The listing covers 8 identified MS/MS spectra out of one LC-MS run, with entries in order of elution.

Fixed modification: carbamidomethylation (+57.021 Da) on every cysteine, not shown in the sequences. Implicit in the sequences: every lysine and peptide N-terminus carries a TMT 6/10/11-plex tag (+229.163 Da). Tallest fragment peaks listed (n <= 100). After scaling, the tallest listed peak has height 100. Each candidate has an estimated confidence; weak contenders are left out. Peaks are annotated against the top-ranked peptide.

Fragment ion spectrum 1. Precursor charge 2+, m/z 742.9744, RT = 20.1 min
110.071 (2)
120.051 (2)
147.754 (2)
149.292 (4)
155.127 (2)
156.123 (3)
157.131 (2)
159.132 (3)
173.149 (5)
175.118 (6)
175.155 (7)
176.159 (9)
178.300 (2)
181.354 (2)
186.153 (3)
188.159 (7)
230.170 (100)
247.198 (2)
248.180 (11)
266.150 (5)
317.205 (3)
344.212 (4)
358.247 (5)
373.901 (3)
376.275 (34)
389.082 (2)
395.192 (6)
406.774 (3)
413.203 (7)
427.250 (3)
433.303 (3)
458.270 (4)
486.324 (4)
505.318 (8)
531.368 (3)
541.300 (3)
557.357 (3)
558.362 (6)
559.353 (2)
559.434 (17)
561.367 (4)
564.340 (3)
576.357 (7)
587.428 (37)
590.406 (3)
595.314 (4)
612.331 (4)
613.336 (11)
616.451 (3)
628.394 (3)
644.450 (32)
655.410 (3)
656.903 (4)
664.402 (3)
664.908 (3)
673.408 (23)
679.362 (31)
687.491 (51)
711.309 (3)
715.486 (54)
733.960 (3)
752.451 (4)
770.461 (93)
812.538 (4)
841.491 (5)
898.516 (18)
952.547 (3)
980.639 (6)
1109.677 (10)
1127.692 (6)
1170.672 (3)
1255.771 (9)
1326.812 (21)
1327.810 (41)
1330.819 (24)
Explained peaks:
y1 +K: 376.275
y2 +E: 505.318
y3 +A: 576.357
y4 +P: 673.408
y5 +P: 770.461
y6 +A: 841.491
y7 +G: 898.516
b1 +K: 587.428
b2 +G: 644.450
b3 +A: 715.486
b4 +P: 812.538
b4^2: 406.774
b7 +PAE: 1109.677
y5-H2O: 752.451
a1: 559.434
a2: 616.451
a3: 687.491
internal APP: 266.150
internal PPAE: 395.192
tag ion: 230.170
ID: KGAPPAEK
Conf.: secure, 99%
Calculated mass: 1483.9331 Da; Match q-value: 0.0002; Source protein: Guanine nucleotide-exchange factor SEC12 (Preb, Q9WUQ2); Taxon: Mus musculus

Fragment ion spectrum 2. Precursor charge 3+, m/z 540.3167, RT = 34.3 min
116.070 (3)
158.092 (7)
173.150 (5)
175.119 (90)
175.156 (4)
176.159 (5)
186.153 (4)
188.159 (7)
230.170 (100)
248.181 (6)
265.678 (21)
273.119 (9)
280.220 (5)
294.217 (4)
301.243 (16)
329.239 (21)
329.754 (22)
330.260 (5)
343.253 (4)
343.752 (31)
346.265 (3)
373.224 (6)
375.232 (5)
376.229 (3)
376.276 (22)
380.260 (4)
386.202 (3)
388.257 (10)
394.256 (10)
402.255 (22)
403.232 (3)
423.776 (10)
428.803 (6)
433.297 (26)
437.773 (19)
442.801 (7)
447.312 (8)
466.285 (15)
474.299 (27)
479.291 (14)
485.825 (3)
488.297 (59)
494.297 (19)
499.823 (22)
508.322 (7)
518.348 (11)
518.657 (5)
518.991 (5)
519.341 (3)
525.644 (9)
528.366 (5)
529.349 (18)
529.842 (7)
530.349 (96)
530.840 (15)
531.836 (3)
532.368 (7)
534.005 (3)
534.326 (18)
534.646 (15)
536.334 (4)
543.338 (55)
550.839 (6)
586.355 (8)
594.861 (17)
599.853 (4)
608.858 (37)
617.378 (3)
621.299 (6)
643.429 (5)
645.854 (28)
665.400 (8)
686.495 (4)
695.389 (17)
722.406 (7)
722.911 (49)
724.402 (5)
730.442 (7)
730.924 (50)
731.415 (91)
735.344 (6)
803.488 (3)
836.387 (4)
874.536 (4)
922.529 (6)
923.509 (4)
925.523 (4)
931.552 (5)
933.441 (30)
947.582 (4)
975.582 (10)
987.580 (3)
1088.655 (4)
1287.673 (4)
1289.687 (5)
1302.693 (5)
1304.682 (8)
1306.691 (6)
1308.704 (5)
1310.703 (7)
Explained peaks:
y1 +R: 175.119
y3 +ID: 403.232
y5 +SM: 621.299
y6 +N: 735.344
y7 +T: 836.387
y8 +P: 933.441
y9^2 +K: 645.854
b1 +V: 329.239
b2 +K: 686.495
b2^2: 343.752
b4^2 +PT: 442.801
b5^2 +N: 499.823
b6^2 +S: 543.338
b7^2 +M: 608.858
b8^2 +I: 665.400
b9^2 +D: 722.911
y1-NH3: 158.092
y2-NH3: 273.119
y3-NH3: 386.202
b7-H2O^2: 599.853
a1: 301.243
tag ion: 230.170
ID: VKPTNSMIDR
Conf.: secure, 99%
Calculated mass: 1617.9278 Da; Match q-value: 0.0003
Apparently also in the isolation window: KSEATIPGK, charge 3, m/z 540.01; its peaks: y1 376.276, y2 433.297, y3 530.349, y4 643.429, b4 874.536, b5 975.582

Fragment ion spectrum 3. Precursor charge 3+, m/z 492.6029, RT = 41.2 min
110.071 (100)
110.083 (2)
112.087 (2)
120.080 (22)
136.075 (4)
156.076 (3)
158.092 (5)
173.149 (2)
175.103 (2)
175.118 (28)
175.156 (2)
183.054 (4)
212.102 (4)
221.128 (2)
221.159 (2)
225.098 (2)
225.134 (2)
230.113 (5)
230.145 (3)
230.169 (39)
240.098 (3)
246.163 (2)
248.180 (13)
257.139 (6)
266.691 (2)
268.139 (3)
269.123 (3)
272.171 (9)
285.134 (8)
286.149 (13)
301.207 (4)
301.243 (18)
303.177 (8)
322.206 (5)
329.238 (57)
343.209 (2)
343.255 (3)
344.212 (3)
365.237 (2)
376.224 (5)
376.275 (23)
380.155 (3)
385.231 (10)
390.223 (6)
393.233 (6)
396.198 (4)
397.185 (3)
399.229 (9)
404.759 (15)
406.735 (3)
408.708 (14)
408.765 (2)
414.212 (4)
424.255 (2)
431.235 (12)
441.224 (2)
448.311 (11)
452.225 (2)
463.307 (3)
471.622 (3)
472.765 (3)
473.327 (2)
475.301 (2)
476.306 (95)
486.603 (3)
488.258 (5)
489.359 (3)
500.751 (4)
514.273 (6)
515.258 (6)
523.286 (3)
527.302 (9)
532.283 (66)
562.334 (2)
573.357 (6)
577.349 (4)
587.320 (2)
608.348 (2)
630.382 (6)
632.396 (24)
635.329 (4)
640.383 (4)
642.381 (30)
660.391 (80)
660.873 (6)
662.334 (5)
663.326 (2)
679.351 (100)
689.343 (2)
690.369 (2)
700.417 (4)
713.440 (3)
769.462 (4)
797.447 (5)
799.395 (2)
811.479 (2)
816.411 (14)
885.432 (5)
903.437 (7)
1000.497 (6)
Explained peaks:
y1 +R: 175.118
y2 +Q: 303.177
y3 +Q: 431.235
y4 +T: 532.283
y5 +F: 679.351
y6 +H: 816.411
y6^2: 408.708
y7 +S: 903.437
y7^2: 452.225
y8 +P: 1000.497
y8^2: 500.751
b1 +V: 329.238
b2 +F: 476.306
b3 +P: 573.357
b4 +S: 660.391
b5 +H: 797.447
b5^2: 399.229
b6^2 +F: 472.765
b7^2 +T: 523.286
b8^2 +Q: 587.320
y1-NH3: 158.092
y2-NH3: 286.149
y3-NH3: 414.212
y4-H2O: 514.273
y4-NH3: 515.258
y7-H2O: 885.432
b4-H2O: 642.381
b5-H2O^2: 390.223
a1: 301.243
a2: 448.311
a4: 632.396
parent-H2O^3: 486.603
internal TQ-H2O: 212.102
internal SH: 225.098
internal TQ: 230.113
internal HF-CO: 257.139
internal HF: 285.134
immonium H: 110.071
immonium R-NH3: 112.087
immonium F: 120.080
tag ion: 230.169
ID: VFPSHFTQQR
Conf.: secure, 99%
Calculated mass: 1474.7884 Da; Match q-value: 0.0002

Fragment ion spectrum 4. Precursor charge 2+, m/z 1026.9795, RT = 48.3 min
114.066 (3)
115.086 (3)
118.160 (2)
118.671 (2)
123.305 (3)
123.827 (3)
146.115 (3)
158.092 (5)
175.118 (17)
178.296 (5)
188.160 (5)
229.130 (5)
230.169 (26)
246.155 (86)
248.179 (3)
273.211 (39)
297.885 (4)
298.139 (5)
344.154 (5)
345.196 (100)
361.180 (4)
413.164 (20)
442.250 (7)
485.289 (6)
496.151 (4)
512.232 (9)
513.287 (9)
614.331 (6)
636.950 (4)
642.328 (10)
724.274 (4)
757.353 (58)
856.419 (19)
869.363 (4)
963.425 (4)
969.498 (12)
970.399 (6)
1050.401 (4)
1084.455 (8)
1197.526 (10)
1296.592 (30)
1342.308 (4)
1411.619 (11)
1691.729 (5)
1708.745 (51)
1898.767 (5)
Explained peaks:
y1 +R: 175.118
y2 +A: 246.155
y3 +D: 361.180
y8: 970.399
y10 +IN: 1197.526
y11 +V: 1296.592
y12 +D: 1411.619
y15 +PAE: 1708.745
b1 +D: 345.196
b2 +P: 442.250
b3 +A: 513.287
b4 +E: 642.328
b5 +D: 757.353
b6 +V: 856.419
b7 +I: 969.498
y1-NH3: 158.092
y2-NH3: 229.130
y3-NH3: 344.154
y6-NH3: 724.274
y15-NH3: 1691.729
a3: 485.289
a4: 614.331
internal PAE: 298.139
internal PAED: 413.164
internal PAEDV: 512.232
tag ion: 230.169
ID: DPAEDVINTQCGYDAR
Conf.: secure, 99%
Calculated mass: 2051.9421 Da; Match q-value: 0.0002

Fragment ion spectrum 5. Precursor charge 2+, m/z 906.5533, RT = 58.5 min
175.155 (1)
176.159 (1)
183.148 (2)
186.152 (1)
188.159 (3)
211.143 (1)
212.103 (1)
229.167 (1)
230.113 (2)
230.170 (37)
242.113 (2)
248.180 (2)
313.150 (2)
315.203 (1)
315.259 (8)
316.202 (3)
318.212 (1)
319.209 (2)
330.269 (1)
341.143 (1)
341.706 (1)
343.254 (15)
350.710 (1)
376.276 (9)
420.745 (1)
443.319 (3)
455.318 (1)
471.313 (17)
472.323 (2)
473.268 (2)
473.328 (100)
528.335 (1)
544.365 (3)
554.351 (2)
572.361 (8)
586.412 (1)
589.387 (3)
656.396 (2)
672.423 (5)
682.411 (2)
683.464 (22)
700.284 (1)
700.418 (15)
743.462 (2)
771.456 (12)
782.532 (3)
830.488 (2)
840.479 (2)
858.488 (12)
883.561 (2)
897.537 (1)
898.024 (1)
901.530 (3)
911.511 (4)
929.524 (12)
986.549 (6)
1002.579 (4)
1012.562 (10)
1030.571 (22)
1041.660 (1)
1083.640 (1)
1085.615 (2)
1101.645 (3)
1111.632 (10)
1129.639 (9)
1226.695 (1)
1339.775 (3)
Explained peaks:
y1 +K: 376.276
y2 +P: 473.328
y3 +I: 586.412
y4 +P: 683.464
y5 +V: 782.532
b1 +L: 343.254
b2 +Q: 471.313
b3 +T: 572.361
b4 +Q: 700.418
b5 +A: 771.456
b6 +S: 858.488
b7 +A: 929.524
b8 +T: 1030.571
b9 +V: 1129.639
b10 +P: 1226.695
b11 +I: 1339.775
y2-H2O: 455.318
b3-H2O: 554.351
b4-H2O: 682.411
b6-H2O: 840.479
b7-H2O: 911.511
b8-H2O: 1012.562
b9-H2O: 1111.632
a1: 315.259
a2: 443.319
a3: 544.365
a4: 672.423
a5: 743.462
a6: 830.488
a7: 901.530
a8: 1002.579
a9: 1101.645
internal PI-CO: 183.148
internal PI: 211.143
internal QT-H2O: 212.103
internal QT: 230.113
tag ion: 230.170
ID: LQTQASATVPIPK
Conf.: secure, 99%
Calculated mass: 1811.0922 Da; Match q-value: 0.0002; Source protein: Vigilin (Hdlbp, Q8VDJ3); Taxon: Mus musculus

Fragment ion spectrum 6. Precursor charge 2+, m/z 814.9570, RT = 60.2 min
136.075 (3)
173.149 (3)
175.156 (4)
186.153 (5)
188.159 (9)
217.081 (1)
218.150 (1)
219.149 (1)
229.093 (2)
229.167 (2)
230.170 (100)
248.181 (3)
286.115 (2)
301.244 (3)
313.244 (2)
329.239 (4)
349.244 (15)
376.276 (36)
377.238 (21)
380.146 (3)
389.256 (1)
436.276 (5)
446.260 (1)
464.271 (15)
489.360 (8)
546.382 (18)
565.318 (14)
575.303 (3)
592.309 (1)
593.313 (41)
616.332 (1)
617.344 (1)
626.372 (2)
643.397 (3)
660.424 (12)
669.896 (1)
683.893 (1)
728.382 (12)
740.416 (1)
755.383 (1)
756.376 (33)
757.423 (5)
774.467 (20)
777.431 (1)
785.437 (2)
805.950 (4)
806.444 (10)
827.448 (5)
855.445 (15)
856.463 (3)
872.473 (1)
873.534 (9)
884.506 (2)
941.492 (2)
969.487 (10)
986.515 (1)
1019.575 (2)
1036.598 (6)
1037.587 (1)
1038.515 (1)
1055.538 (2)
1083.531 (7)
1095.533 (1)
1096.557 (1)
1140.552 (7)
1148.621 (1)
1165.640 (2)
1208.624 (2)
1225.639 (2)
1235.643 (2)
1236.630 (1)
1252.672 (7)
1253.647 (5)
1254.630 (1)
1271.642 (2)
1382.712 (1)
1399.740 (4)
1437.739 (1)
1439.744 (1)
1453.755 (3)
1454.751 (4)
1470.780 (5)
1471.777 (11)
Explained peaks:
y1 +K: 376.276
y2 +L: 489.360
y3 +G: 546.382
y4 +N: 660.424
y5 +N: 774.467
y6 +V: 873.534
y7 +Y: 1036.598
y8 +E: 1165.640
y9 +S: 1252.672
b1 +F: 377.238
b2 +S: 464.271
b3 +E: 593.313
b4 +Y: 756.376
b5 +V: 855.445
b6 +N: 969.487
b7 +N: 1083.531
b8 +G: 1140.552
b9 +L: 1253.647
y4-NH3: 643.397
y7-NH3: 1019.575
y8-NH3: 1148.621
b2-H2O: 446.260
b3-H2O: 575.303
a1: 349.244
a2: 436.276
a3: 565.318
a4: 728.382
a5: 827.448
a6: 941.492
a7: 1055.538
a9: 1225.639
parent-H2O^2: 805.950
parent-NH3^2: 806.444
internal SE: 217.081
internal NN: 229.093
internal NNG: 286.115
internal SEY: 380.146
immonium Y: 136.075
tag ion: 230.170
ID: FSEYVNNGLK
Conf.: secure, 99%
Calculated mass: 1627.8976 Da; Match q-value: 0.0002; Source protein: Mitochondrial import inner membrane translocase subunit Tim21 (Timm21, Q8CCM6); Taxon: Mus musculus

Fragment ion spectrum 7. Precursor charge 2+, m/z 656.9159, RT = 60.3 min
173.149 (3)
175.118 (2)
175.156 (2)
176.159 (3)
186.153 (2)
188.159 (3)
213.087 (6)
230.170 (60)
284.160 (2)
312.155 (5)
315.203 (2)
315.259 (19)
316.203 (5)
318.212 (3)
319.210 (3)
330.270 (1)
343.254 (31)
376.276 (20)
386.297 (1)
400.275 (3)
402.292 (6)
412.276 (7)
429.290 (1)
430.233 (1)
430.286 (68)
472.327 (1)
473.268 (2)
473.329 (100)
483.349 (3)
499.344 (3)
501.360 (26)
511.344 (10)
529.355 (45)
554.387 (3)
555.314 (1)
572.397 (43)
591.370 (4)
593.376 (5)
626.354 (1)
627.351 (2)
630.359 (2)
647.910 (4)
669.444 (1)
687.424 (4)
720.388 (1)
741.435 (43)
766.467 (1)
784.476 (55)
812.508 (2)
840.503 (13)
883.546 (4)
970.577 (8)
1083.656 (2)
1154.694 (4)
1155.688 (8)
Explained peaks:
y1 +K: 376.276
y2 +P: 473.329
y3 +V: 572.397
y4 +D: 687.424
y5 +P: 784.476
y6 +V: 883.546
y7 +S: 970.577
b1 +L: 343.254
b2 +S: 430.286
b3 +V: 529.355
b5 +PD: 741.435
b6 +V: 840.503
y3-H2O: 554.387
y5-H2O: 766.467
b2-H2O: 412.276
b3-H2O: 511.344
a1: 315.259
a2: 402.292
a3: 501.360
a6: 812.508
parent-H2O^2: 647.910
internal PD: 213.087
internal SVP: 284.160
internal VPD: 312.155
tag ion: 230.170
ID: LSVPDVPK
Conf.: secure, 99%
Calculated mass: 1311.8168 Da; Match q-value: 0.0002; Source protein: Dedicator of cytokinesis protein 7 (Dock7, Q8R1A4); Taxon: Mus musculus

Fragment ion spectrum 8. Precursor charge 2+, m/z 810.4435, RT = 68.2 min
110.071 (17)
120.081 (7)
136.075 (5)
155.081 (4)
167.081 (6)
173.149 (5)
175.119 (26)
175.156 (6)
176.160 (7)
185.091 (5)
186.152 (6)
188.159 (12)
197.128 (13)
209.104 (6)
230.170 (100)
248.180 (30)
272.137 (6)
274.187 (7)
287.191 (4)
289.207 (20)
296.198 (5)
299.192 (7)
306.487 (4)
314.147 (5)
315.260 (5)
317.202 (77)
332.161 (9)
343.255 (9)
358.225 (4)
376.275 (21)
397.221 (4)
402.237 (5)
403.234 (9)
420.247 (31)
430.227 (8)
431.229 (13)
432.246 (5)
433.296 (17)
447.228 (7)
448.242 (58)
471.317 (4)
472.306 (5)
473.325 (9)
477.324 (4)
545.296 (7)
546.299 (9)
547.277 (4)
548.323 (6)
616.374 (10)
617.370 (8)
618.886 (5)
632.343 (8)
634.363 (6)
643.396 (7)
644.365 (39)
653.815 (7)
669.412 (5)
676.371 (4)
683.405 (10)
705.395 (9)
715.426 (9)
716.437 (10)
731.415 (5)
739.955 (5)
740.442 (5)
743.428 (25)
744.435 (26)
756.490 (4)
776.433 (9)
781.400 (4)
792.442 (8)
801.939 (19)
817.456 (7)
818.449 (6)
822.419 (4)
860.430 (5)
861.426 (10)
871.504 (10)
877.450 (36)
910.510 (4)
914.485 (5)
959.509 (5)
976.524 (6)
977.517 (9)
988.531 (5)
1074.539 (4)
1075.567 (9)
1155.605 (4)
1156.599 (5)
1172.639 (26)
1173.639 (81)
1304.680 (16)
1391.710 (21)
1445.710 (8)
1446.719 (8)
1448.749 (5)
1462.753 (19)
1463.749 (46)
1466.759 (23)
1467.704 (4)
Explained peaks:
y1 +R: 175.119
y4 +ASN: 447.228
y5 +V: 546.299
y8 +PSF: 877.450
y9 +V: 976.524
y11 +PV: 1172.639
b1 +S: 317.202
b2 +M: 448.242
b3 +P: 545.296
b4 +V: 644.365
b5 +V: 743.428
b9: 1173.639
y2-NH3: 272.137
y8-NH3: 860.430
y11-NH3: 1155.605
b2-H2O: 430.227
a1: 289.207
a2: 420.247
parent-NH3^2: 801.939
internal PVV: 296.198
internal PSF-H2O: 314.147
internal PSF: 332.161
internal VPSF: 431.229
immonium F: 120.081
tag ion: 230.170
y11-NH3+i: 1156.599
ID: SMPVVPSFVASNR
Conf.: secure, 99%
Calculated mass: 1618.8704 Da; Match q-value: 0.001; Source protein: E3 ubiquitin-protein ligase TTC3 (Ttc3, O88196); Taxon: Mus musculus

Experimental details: Species in the dataset: Homo sapiens and Mus musculus. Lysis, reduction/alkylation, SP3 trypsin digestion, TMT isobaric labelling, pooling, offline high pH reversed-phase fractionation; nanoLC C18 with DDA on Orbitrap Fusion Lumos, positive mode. Sample details: method: TMT isobaric labelling, high pH reversed-phase fractionation, nanoLC-MS/MS DDA; fraction: fraction 3. Peptides were produced with trypsin as the protease. Fragmentation was carried out by HCD.